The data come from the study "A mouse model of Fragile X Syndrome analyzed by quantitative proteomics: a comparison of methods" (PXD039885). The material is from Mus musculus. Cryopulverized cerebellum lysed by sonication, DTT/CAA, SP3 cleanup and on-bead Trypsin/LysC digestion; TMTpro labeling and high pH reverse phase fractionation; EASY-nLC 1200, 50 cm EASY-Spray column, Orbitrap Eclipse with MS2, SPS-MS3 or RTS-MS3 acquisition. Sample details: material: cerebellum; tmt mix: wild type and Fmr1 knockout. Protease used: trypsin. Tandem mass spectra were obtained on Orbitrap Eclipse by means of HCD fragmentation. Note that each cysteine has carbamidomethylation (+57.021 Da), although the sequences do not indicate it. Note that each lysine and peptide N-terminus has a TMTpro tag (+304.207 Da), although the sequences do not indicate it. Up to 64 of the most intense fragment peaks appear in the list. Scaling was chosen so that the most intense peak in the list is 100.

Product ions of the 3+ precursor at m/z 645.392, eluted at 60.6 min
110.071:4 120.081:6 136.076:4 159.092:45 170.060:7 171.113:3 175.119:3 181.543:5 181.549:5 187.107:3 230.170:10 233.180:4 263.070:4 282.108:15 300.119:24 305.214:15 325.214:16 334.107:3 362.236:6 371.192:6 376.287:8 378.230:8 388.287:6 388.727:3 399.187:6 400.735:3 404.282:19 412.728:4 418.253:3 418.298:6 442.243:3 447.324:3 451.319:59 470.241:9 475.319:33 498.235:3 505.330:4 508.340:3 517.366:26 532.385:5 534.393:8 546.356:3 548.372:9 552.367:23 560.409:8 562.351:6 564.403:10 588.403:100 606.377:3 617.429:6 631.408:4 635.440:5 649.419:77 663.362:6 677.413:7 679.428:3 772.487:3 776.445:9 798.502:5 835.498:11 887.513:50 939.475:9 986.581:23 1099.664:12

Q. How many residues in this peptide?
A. Peptide length = 12 residues.

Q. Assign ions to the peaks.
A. 588.40 = b3; 649.42 = y3; 451.32 = y1; 887.51 = b6; 159.09 = immonium W; 475.32 = b2; 300.12 = internal PSD; 986.58 = b7; 552.37 = y2; 325.21 = y3++; 305.21 = intact tag; 282.11 = internal PSD-H2O; 1099.66 = b8; 835.50 = y4; 560.41 = a3; 362.24 = b1; 399.19 = internal PSDV; 631.41 = y3-H2O; 772.49 = b5; 447.32 = a2; 418.25 = y4++

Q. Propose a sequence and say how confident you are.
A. GLIPSDVIWPTK, 99%

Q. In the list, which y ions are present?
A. y1, y2, y3 and y4.

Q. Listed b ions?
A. b1, b2, b3, b5, b6, b7 and b8.